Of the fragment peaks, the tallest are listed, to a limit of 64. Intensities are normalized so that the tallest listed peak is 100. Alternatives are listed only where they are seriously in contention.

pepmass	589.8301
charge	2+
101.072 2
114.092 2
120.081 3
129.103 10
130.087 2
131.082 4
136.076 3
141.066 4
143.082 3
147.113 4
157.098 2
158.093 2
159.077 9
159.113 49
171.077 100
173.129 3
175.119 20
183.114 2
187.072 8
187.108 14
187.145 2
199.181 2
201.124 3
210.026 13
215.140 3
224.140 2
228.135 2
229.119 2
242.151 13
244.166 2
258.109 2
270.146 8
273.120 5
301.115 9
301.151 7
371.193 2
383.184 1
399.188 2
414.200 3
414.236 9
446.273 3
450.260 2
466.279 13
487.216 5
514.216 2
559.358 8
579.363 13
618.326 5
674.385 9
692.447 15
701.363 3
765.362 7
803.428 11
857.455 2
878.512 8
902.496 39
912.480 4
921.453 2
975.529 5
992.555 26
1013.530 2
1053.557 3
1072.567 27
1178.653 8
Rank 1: SVNE(cam)LIYKR, probability 90%
PTMs: carbamidomethylation on E4; Molecular formula: C52H87N15O16; Precursor mass error: +0.1 ppm; Bond coverage: 6 of 8; From protein: Large ribosomal subunit protein uL30 (Rpl7, P14148); Position in protein: 171-179; Order not fixed by the main ion series: S1-V2, Y7-K8
What each peak is: 175.119 [y1], 466.279 [y3], 579.363 [y4], 692.447 [y5], 878.512 [y6], 992.555 [y7], 187.108 [b2], 301.151 [b3], 487.216 [b4], 158.093 [y1-17], 975.529 [y7-17], 159.113 [a2], 1178.653 [precursor], 414.200 [NE(cam)L internal], 136.076 [immonium Y]

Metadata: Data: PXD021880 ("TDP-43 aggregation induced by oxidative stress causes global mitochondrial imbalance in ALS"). The sample is from Mus musculus. Digested with trypsin. The mass spectrometer was Q Exactive HF. Fragments with a clear isotope pattern were recalculated as singly charged ions.